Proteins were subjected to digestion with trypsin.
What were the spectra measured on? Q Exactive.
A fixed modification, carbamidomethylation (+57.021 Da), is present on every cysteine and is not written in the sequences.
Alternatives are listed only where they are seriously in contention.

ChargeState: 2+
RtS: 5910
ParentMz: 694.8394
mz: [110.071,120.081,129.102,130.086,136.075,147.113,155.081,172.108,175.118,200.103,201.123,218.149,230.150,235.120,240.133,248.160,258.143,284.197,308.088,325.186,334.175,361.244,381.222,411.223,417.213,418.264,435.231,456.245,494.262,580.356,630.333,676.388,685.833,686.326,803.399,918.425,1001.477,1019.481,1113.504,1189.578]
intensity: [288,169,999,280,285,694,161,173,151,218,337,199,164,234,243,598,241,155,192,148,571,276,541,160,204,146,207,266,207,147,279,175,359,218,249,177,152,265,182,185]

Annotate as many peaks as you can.
129.10 is y1-H2O | 147.11 is y1 | 381.22 is y3 | 685.83 is parent-H2O++ | 110.07 is immonium H | 136.08 is immonium Y | 130.09 is y1-NH3 | 1019.48 is y9 | 803.40 is y7 | 686.33 is parent-NH3++ | 200.10 is b2 | 1189.58 is y11 | 918.43 is y8 | 172.11 is a2

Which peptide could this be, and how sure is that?
- QAGLTDTGYTPHK, 90%

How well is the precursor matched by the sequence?
Calculated m/z 694.8439 implies an error of -6.4 ppm.

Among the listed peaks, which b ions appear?
b2.

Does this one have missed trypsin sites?
No missed sites.

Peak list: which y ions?
y1, y3, y7, y8, y9 and y11.